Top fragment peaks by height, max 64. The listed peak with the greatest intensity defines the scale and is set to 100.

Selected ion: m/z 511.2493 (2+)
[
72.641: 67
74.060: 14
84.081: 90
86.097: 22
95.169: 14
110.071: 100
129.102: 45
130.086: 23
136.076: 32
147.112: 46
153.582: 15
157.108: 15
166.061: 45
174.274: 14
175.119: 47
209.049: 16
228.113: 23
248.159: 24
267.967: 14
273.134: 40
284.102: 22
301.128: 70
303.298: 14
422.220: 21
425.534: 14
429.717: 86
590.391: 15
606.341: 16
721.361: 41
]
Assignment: YHDLASSTK 99%
Modified residues: none | Calculated mass: 1020.4876 Da | Precursor mass error: -3.5 ppm | Intensity explained: 67% | Protein: Uncharacterized protein (NITMOv2_0503, A0A0K2G7W3)
Ion assignments:
[
72.641: 67 ?
74.060: 14 imm. T
84.081: 90 imm. K-NH3
86.097: 22 imm. L/I
95.169: 14 ?
110.071: 100 imm. H
129.102: 45 y1-H2O
130.086: 23 y1-NH3
136.076: 32 imm. Y
147.112: 46 y1
153.582: 15 ?
157.108: 15 ?
166.061: 45 ?
174.274: 14 ?
175.119: 47 ?
209.049: 16 ?
228.113: 23 ?
248.159: 24 y2
267.967: 14 ?
273.134: 40 a2
284.102: 22 ?
301.128: 70 b2
303.298: 14 ?
422.220: 21 y4
425.534: 14 ?
429.717: 86 y8++
590.391: 15 ?
606.341: 16 y6
721.361: 41 y7
]

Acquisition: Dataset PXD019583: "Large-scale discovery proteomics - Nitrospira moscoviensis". The sample derives from Nitrospira moscoviensis. Recorded for this sample: run type: fraction series; strain: M-1; genome: NZ_CP011801.1; material: cells; medium: NOB mineral salts medium with nitrite; setting: membrane bioreactor, steady state; extract: soluble protein fraction, high pH reversed-phase fractionated; fraction: high pH fraction 2. Peptides were produced with trypsin as the protease. MS/MS acquired on Q Exactive.